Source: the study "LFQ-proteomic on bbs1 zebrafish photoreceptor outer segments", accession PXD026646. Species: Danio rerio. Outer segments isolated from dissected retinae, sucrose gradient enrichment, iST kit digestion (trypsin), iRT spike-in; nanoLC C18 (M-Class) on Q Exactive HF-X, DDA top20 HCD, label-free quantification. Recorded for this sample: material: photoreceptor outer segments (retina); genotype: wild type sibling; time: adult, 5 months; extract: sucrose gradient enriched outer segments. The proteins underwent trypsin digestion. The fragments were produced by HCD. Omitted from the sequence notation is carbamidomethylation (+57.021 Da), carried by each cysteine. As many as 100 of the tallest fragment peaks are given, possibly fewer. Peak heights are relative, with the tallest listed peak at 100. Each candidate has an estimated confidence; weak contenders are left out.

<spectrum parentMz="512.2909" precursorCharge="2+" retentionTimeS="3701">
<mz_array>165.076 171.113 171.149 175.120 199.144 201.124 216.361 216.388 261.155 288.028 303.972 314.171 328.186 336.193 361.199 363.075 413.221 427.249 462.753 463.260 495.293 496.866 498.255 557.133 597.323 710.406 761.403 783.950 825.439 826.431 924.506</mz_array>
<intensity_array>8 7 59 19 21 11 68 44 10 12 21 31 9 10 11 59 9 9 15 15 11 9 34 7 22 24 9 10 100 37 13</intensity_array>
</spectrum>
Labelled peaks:
a2	171.149
y1	175.120
b2	199.144
b3	314.171
VDL internal	328.186
y2	361.199
y6²⁺	413.221
b4	427.249
y7²⁺	462.753
y3	498.255
y4	597.323
y5	710.406
y6	825.439
y7	924.506
Candidate sequences: {"VVDLVHWR": 0.99}
Mods: none
Theoretical neutral mass: 1022.5661 Da
Error: +1.1 ppm
Intensity explained: 52%
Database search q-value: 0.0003
Source protein: Reticulon (rtn1a, Q4G5V7)
Taxon: Danio rerio